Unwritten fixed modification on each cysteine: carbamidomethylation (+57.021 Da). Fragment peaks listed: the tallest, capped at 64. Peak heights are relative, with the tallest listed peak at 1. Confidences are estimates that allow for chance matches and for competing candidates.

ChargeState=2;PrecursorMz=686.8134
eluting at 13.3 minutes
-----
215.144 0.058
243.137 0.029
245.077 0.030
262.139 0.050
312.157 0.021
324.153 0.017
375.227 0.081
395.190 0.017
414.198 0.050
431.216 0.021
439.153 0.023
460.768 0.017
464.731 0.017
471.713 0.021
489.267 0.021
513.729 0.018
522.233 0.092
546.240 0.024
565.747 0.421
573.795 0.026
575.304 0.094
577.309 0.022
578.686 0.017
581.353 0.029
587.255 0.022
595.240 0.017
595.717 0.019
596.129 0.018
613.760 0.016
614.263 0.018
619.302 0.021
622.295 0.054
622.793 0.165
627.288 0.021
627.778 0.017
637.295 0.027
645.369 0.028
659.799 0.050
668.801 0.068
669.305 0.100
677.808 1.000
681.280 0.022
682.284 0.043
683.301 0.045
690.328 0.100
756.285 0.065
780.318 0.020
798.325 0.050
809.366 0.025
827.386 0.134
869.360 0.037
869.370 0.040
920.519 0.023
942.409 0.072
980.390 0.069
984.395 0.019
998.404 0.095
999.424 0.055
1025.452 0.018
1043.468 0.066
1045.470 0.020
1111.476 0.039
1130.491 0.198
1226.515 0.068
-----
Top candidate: EISTDHDAEIDK, high, 99%
Modifications: none | Elemental formula: C56H89N15O25 | Calculated monoisotopic mass: 1371.6154 Da | Precursor mass error: -2.3 ppm | Explained intensity: 73% | Precursor neutral mass: 1371.612 Da
Assigned peaks: 262.139 (y(2)+); 375.227 (y(3)+); 575.304 (y(5)+); 690.328 (y(6)+); 827.386 (y(7)+); 414.198 (y(7)++); 942.409 (y(8)+); 471.713 (y(8)++); 1043.468 (y(9)+); 522.233 (y(9)++); 1130.491 (y(10)+); 565.747 (y(10)++); 622.295 (y(11)++); 243.137 (b(2)+); 431.216 (b(4)+); 546.240 (b(5)+); 683.301 (b(6)+); 798.325 (b(7)+); 869.360 (b(8)+); 998.404 (b(9)+); 1111.476 (b(10)+); 1226.515 (b(11)+); 613.760 (b(11)++); 809.366 (y(7)-H2O+); 1025.452 (y(9)-H2O+); 513.729 (y(9)-NH3++); 312.157 (b(3)-H2O+); 780.318 (b(7)-H2O+); 980.390 (b(9)-H2O+); 677.808 (p-H2O++); 439.153 (int(DHDA)); 614.263 (b(11)++ isotope)

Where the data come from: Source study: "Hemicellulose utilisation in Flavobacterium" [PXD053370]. Sample from Flavobacterium sp. F52. Sample details: strain: DSM2064 (UW101); material: whole cells; medium: minimal A medium with xyloglucan. Cleaved with trypsin. The mass spectrometer was Orbitrap Fusion.